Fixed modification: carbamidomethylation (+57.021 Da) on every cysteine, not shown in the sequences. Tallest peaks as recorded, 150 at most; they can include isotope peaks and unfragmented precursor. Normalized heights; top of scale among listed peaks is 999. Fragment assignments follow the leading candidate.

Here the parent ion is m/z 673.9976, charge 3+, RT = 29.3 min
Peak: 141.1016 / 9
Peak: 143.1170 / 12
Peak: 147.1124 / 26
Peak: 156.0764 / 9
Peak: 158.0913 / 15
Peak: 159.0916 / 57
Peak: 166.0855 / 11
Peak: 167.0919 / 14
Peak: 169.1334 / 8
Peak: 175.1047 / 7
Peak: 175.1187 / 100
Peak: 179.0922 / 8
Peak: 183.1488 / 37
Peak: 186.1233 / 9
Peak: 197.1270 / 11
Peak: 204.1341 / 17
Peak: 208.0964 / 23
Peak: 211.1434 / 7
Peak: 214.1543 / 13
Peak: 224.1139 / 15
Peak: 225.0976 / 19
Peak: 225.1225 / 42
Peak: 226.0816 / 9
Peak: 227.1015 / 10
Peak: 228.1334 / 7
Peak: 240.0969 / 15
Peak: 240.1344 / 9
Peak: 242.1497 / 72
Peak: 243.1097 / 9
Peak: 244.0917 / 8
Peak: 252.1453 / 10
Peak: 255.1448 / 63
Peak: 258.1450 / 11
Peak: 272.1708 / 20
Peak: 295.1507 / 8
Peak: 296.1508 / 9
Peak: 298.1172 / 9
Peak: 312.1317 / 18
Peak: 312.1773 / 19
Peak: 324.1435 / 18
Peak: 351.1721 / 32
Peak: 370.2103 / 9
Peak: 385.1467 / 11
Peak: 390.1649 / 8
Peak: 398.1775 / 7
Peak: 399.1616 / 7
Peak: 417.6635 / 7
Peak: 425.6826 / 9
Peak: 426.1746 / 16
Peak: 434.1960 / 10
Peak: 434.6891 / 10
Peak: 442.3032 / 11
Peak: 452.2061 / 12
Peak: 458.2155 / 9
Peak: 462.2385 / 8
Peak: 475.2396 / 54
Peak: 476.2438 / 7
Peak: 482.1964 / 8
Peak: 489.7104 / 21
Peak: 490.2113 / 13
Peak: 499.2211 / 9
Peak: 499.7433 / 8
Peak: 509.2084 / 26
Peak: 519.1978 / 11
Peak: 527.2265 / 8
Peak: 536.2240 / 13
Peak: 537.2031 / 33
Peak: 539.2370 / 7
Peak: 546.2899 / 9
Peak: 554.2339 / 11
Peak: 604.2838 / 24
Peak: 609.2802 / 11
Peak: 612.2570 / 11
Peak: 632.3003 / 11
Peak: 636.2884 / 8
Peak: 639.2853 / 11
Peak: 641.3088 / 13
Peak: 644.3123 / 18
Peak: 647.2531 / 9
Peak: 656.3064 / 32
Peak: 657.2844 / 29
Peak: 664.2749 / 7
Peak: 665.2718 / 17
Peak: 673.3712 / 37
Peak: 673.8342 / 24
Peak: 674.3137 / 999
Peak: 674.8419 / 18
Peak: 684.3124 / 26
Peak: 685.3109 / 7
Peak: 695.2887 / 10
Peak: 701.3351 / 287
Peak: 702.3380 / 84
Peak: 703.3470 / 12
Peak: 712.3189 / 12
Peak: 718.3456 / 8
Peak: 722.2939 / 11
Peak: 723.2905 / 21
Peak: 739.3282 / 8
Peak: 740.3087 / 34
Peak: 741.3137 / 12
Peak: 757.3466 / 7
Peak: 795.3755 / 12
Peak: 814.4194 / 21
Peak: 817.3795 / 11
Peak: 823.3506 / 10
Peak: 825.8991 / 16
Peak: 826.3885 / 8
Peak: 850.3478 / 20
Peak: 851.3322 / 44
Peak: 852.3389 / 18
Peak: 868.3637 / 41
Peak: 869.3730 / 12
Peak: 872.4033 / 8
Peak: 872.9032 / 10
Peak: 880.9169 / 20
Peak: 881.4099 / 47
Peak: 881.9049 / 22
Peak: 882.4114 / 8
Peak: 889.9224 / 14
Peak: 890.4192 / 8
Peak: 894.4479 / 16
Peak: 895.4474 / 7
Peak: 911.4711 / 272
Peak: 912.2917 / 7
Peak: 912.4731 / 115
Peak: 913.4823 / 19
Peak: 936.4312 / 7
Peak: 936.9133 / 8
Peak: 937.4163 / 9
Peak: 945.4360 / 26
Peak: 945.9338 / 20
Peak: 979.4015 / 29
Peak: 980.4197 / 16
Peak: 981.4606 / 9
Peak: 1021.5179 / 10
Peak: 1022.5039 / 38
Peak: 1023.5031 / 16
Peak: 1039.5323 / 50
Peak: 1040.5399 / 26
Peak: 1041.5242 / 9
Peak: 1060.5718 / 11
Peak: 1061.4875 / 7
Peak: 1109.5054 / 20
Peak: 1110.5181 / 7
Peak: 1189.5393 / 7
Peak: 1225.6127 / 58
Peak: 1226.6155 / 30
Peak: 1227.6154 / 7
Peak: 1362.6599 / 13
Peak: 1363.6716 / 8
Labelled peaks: 175.1187 = y1, 312.1773 = y2, 475.2396 = y3, 604.2838 = y4, 701.3351 = y5, 351.1721 = y5^2+, 814.4194 = y6, 911.4711 = y7, 1039.5323 = y8, 1225.6127 = y9, 1362.6599 = y10, 825.8991 = y13^2+, 889.9224 = y14^2+, 242.1497 = b2, 370.2103 = b3, 795.3755 = b7, 981.4606 = b8, 1109.5054 = b9, 158.0913 = y1-NH3, 295.1507 = y2-NH3, 458.2155 = y3-NH3, 684.3124 = y5-NH3, 894.4479 = y7-NH3, 1021.5179 = y8-H2O, 1022.5039 = y8-NH3, 817.3795 = y13-NH3^2+, 880.9169 = y14-H2O^2+, 881.4099 = y14-NH3^2+, 945.4360 = y15-NH3^2+, 225.1225 = b2-NH3, 1189.5393 = b10-NH3, 214.1543 = a2, 183.1488 = PL-CO internal, 211.1434 = PL internal, 225.0976 = SH internal, 227.1015 = PE internal, 243.1097 = QN internal, 296.1508 = HW-CO internal, 312.1317 = SSH internal, 324.1435 = HW internal, 390.1649 = PEY internal, 426.1746 = NSSH internal, 452.2061 = HWQ internal, 527.2265 = PEYH internal, 539.2370 = SHWQ internal, 159.0916 = imm. W, 476.2438 = y3 iso1, 685.3109 = y5-NH3 iso1, 702.3380 = y5 iso1, 703.3470 = y5 iso2, 881.9049 = y14-NH3^2+ iso1, 882.4114 = y14-NH3^2+ iso2, 890.4192 = y14^2+ iso1, 895.4474 = y7-NH3 iso1, 912.4731 = y7 iso1, 913.4823 = y7 iso2, 945.9338 = y15-NH3^2+ iso1, 1023.5031 = y8-NH3 iso1, 1040.5399 = y8 iso1, 1110.5181 = b9 iso1, 1226.6155 = y9 iso1, 1227.6154 = y9 iso2, 1363.6716 = y10 iso1
Ranked matches: {"IQQNSSHWQPLPEYHR": 0.99}
Calculated monoisotopic mass: 2018.9711 Da | Share of listed intensity explained: 47% | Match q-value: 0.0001 | Taxon: Escherichia coli | Neutral mass: 2018.971 Da | Order taken from the database: I1-Q2, N4-S6

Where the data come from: The sample was prepared from Escherichia coli. Proteins were digested with trypsin. Tandem mass spectra were obtained on Q Exactive by means of HCD fragmentation.